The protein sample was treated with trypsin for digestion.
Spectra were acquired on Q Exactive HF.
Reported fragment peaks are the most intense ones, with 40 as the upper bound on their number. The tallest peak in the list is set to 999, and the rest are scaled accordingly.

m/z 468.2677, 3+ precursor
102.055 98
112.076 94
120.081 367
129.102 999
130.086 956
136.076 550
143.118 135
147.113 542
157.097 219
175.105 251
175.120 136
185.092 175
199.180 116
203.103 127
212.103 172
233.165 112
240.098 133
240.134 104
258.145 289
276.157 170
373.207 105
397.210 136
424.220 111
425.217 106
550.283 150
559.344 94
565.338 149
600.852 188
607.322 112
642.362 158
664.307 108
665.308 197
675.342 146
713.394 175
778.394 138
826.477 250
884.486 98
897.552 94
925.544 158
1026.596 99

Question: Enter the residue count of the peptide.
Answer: It contains 13 residues.

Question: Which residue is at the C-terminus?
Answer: Lysine, K.

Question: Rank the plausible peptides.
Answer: TTAVTRVDALVEK
Match confidence: 0.99

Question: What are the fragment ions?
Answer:
| m/z | ion |
|---|---|
| 102.055 | Imm-E |
| 129.102 | y1-H2O |
| 130.086 | y1-NH3 |
| 147.113 | y1 |
| 175.105 | a2 |
| 185.092 | b2-H2O |
| 203.103 | b2 |
| 258.145 | y2-H2O |
| 276.157 | y2 |
| 373.207 | b4 |
| 559.344 | y5 |
| 565.338 | y10²⁺ |
| 600.852 | y11²⁺ |
| 642.362 | y12-H2O²⁺ |

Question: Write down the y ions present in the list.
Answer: y1, y2, y5, y10 and y11.

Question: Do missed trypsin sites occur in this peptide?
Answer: 1 found, after R6.

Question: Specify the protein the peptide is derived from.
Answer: Cytochrome c oxidase subunit 4 (DPMN_175870, A0A9D4E7E2), residues 26 to 38.

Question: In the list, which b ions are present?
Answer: b2 and b4.